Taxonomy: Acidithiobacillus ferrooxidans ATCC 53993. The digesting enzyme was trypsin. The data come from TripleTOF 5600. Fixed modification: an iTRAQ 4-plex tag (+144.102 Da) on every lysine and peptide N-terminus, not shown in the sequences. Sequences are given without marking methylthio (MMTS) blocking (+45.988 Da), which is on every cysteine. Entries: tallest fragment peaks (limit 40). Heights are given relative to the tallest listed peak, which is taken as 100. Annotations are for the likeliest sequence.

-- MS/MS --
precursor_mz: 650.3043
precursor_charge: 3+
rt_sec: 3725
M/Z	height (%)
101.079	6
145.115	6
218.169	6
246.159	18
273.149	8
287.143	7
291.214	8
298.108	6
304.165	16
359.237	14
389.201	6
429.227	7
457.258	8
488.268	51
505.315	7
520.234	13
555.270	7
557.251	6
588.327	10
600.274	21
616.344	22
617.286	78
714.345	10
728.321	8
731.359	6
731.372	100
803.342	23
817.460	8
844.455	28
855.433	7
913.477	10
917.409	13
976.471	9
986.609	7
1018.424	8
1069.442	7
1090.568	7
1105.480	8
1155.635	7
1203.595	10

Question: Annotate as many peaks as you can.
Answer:
304.165 y(2)
520.234 y(4)
617.286 y(5)
803.342 y(7)
917.409 y(8)
1018.424 y(9)
1105.480 y(10)
246.159 b(1)
359.237 b(2)
616.344 b(4)
731.372 b(5)
844.455 b(6)
1203.595 b(10)
600.274 y(5)-NH3
728.321 y(6)-H2O
714.345 b(5)-NH3
913.477 b(7)-H2O

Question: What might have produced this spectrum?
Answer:
  TLEQDLSTNGEPTDRE	0.99